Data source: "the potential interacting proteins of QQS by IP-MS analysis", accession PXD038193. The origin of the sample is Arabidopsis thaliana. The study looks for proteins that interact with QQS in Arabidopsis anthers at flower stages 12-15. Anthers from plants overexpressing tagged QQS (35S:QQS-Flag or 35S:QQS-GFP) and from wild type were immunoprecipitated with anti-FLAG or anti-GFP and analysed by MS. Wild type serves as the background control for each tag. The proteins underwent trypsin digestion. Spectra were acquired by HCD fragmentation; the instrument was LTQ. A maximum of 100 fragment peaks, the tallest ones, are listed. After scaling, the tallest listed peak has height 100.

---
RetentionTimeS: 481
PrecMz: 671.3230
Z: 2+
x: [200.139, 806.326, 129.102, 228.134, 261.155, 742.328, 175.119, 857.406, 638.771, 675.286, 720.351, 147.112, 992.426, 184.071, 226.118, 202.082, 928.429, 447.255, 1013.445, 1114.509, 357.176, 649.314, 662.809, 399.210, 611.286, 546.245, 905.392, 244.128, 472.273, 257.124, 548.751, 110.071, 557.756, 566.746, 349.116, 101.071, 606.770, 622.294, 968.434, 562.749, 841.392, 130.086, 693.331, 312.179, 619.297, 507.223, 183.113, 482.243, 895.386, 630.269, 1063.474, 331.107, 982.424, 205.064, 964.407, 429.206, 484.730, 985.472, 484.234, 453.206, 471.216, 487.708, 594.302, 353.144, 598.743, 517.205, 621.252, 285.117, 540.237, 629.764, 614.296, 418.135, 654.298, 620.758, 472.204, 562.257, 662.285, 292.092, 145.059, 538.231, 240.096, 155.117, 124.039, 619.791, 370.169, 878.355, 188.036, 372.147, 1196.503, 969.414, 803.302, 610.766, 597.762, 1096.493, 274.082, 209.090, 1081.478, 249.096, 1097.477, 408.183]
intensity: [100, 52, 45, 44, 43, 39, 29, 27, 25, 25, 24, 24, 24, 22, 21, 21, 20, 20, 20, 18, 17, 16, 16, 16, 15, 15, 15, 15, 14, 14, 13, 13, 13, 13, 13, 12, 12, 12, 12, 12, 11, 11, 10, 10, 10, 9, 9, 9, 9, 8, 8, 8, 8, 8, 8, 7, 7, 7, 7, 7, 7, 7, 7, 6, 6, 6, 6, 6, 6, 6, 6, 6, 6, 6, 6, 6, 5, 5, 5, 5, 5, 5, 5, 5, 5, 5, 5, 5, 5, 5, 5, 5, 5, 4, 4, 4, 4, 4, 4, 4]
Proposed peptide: NIEQHASDSVNK
Posterior probability: 99%
Modifications: none; Formula: C54H88N18O22; Monoisotopic mass: 1340.6321 Da; Precursor error: -0.5 ppm; Cleavages seen: 10 of 11; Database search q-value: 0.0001; Measured neutral mass: 1340.631 Da; Residues the ladder does not order: S7-D8
Fragment assignments:
147.112,y1
261.155,y2
447.255,y4
649.314,y6
720.351,y7
857.406,y8
429.206,y8^2+
985.472,y9
1114.509,y10
557.756,y10^2+
614.296,y11^2+
228.134,b2
357.176,b3
622.294,b5
693.331,b6
895.386,b8
982.424,b9
1081.478,b10
129.102,y1-H2O
130.086,y1-NH3
244.128,y2-NH3
968.434,y9-NH3
484.234,y9-H2O^2+
484.730,y9-NH3^2+
1096.493,y10-H2O
1097.477,y10-NH3
548.751,y10-H2O^2+
878.355,b8-NH3
964.407,b9-H2O
1063.474,b10-H2O
200.139,a2
662.809,parent-NH3^2+
101.071,imm(Q)
110.071,imm(H)